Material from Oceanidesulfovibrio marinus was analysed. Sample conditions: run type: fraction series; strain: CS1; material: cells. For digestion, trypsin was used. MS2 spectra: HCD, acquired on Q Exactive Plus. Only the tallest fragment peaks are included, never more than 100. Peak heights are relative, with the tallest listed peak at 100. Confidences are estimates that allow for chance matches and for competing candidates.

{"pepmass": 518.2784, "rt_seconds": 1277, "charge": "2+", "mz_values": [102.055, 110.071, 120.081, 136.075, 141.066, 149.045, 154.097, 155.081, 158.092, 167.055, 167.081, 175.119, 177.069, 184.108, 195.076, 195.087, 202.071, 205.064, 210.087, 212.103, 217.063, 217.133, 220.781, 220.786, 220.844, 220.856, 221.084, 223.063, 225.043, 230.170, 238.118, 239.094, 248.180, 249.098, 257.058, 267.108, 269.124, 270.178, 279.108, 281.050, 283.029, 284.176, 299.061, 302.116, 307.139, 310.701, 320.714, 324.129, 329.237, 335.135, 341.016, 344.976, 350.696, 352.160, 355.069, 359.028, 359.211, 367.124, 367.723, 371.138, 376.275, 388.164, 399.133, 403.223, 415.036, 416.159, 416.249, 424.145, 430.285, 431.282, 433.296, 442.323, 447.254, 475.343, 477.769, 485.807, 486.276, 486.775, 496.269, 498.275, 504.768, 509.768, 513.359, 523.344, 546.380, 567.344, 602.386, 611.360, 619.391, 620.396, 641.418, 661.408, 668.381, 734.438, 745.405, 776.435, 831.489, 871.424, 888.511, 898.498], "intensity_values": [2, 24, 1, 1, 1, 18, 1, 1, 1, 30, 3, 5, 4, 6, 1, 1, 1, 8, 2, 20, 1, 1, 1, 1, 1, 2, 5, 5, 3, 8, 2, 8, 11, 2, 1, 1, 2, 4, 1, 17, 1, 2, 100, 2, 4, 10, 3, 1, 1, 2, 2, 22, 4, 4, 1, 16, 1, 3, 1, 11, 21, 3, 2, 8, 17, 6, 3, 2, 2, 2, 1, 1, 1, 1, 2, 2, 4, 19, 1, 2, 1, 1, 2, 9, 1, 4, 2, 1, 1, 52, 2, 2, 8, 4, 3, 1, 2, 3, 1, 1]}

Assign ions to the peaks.
376.275 is y1 +K(+229.16) | 523.344 is y2 +F | 620.396 is y3 +P | 734.438 is y4 +N | 367.723 is y4²⁺ | 831.489 is y5 +P | 416.249 is y5²⁺ | 888.511 is y6 +G | 205.064 is b2 +M(+15.99)G | 302.116 is b3 +P | 416.159 is b4 +N | 602.386 is y3-H2O | 359.211 is y4-NH3²⁺ | 141.066 is b2-CH4SO | 238.118 is b3-CH4SO | 352.160 is b4-CH4SO | 399.133 is b4-NH3 | 177.069 is a2 | 388.164 is a4 | 486.276 is parent-CH4SO²⁺ | 509.768 is parent-NH3²⁺ | 120.081 is immonium F | 230.170 is cleaved tag

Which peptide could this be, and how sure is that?
M(+15.99)GPNPFK(+229.16)
Certainty: 99%

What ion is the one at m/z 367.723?
That's y4²⁺ at m/z 367.723, in other words the last 4 residues (NPFK), charge 2+.

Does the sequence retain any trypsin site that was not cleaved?
No missed cleavages.

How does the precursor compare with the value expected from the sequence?
With a calculated m/z of 518.2784, the error comes to +0.1 ppm.